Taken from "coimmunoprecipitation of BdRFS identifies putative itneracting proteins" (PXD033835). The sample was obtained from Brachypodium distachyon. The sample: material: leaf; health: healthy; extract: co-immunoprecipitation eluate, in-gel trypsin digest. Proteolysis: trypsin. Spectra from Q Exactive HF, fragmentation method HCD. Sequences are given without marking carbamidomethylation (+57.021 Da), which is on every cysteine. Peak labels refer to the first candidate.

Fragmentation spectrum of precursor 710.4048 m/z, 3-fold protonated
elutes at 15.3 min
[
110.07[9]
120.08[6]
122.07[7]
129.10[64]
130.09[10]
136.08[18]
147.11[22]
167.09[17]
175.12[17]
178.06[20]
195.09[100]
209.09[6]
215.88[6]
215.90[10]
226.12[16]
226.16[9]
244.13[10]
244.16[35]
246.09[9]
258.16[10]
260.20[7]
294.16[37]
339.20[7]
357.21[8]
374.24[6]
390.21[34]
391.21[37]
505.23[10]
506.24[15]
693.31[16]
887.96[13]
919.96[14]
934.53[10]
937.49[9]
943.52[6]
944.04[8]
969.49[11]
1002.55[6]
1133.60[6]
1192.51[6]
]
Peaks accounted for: [(129.10, "y1-H2O"), (130.09, "y1-NH3"), (136.08, "imm(Y)"), (147.11, "y1"), (226.12, "b2-H2O"), (226.16, "y2-H2O"), (244.13, "b2"), (244.16, "y2"), (339.20, "b3-H2O"), (357.21, "b3"), (934.53, "b16-H2O^2+"), (943.52, "b16^2+")]
Candidate peptides:
* DKLNKYGRPLLGCT[Formyl]IKPK (very weak)